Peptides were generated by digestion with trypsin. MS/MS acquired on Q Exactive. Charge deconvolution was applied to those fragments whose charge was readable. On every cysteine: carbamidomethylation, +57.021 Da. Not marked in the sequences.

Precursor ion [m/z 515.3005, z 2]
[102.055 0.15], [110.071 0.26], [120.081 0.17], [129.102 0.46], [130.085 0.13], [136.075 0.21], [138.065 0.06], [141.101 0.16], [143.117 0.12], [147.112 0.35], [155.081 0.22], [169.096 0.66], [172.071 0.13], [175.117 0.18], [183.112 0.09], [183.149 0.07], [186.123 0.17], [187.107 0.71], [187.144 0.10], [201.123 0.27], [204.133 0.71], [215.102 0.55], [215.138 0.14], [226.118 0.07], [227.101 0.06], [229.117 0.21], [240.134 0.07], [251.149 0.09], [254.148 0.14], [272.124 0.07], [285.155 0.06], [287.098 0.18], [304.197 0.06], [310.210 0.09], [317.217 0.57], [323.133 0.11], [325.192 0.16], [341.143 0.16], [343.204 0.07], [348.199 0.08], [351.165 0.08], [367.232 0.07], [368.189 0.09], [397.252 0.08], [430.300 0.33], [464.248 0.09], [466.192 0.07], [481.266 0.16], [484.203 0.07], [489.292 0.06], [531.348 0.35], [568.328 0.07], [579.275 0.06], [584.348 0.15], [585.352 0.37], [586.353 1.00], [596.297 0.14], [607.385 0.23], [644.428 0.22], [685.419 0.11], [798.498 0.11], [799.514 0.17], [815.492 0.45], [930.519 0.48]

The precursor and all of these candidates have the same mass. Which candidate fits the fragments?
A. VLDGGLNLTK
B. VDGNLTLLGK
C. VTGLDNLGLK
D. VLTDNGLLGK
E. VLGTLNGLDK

Option B, VDGNLTLLGK. Matches (b and y ions) = 2 for A, 10 for B, 5 for C, 5 for D and 2 for E.

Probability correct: 99%
Ion assignments:
m/z 147.112: y1
m/z 204.133: y2
m/z 317.217: y3
m/z 430.300: y4
m/z 531.348: y5
m/z 644.428: y6
m/z 815.492: y8
m/z 930.519: y9
m/z 215.102: b2
m/z 272.124: b3
m/z 129.102: y1-H2O
m/z 130.085: y1-NH3
m/z 186.123: y2-H2O
m/z 187.107: a2
m/z 285.155: internal GNL
m/z 287.098: internal DGN